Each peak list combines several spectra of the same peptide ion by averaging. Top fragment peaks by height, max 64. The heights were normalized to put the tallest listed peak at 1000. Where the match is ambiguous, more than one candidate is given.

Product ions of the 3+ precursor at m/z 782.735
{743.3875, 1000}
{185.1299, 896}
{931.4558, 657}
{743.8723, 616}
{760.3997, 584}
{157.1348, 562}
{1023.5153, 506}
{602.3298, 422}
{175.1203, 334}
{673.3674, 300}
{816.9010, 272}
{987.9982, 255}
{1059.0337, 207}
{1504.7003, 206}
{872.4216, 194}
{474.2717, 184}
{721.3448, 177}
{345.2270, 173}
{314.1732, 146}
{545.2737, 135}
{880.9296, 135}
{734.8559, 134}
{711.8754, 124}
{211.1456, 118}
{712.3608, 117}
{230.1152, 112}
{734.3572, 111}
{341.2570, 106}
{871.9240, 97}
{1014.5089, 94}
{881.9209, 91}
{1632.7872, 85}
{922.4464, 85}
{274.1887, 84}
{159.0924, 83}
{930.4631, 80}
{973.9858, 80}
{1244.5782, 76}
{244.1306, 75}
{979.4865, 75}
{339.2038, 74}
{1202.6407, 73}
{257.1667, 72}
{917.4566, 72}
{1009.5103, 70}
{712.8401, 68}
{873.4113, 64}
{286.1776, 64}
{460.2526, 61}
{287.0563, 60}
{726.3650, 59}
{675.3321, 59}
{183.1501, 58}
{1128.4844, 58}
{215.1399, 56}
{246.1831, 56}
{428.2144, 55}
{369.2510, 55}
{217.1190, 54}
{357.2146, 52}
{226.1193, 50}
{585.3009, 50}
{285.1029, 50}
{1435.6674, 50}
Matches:
* LAALTQKC[Carbamidomethyl]GLDGVVC[Carbamidomethyl]SAQEAVR [0.90]
Modified residues: carbamidomethylation on C8 and carbamidomethylation on C15
Elemental formula: C97H168N30O33S2
Calculated mass: 2345.1832 Da
Backbone bonds with an ion: 9 of 21
Protein: Orotidine 5'-phosphate decarboxylase (pyrF, P08244)
Peaks accounted for: b(2)+ 185.13 | y(7)+ 760.40 | a(2)+ 157.13 | y(5)+ 602.33 | y(1)+ 175.12 | y(6)+ 673.37 | y(4)+ 474.27 | y(3)+ 345.23 | TQ internal 230.12 | a(4)+ 341.26 | y(2)+ 274.19 | QK internal 257.17 | ALT internal 286.18 | LT internal 215.14 | QEAV internal 428.21 | b(4)+ 369.25 | AALT internal 357.21 | y(5)-NH3+ 585.30

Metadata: The origin of the sample is Escherichia coli. Fragmentation type: HCD.